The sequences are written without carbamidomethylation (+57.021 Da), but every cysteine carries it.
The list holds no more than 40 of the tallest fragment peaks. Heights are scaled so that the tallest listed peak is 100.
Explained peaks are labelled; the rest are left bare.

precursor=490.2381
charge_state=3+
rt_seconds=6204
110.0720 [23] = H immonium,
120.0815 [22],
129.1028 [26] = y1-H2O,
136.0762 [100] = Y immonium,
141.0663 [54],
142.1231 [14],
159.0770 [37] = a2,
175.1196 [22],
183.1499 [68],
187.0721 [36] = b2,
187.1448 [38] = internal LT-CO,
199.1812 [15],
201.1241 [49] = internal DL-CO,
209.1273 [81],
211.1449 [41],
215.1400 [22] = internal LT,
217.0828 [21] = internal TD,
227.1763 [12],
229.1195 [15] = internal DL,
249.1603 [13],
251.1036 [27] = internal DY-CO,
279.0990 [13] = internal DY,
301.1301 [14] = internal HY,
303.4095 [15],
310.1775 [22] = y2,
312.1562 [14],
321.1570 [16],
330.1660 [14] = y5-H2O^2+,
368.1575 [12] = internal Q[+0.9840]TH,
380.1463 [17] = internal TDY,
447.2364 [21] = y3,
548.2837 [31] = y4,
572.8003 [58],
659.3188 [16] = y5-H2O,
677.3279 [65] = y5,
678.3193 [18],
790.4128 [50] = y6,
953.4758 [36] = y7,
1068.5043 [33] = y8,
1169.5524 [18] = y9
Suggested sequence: ADLTDYIQ[+0.9840]THYK (99%)
Monoisotopic mass: 1467.6882 Da; Precursor mass error: +2.9 ppm; Intensity explained: 62%; Protein match: Mitochondrial-processing peptidase subunit beta (UQCR-C1, Q9VFF0); Protein positions: 207-218; Taxon: Drosophila melanogaster

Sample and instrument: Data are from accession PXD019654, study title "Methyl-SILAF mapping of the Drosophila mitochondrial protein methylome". organism=Drosophila melanogaster. The proteins were cleaved with trypsin. Fragmentation by HCD.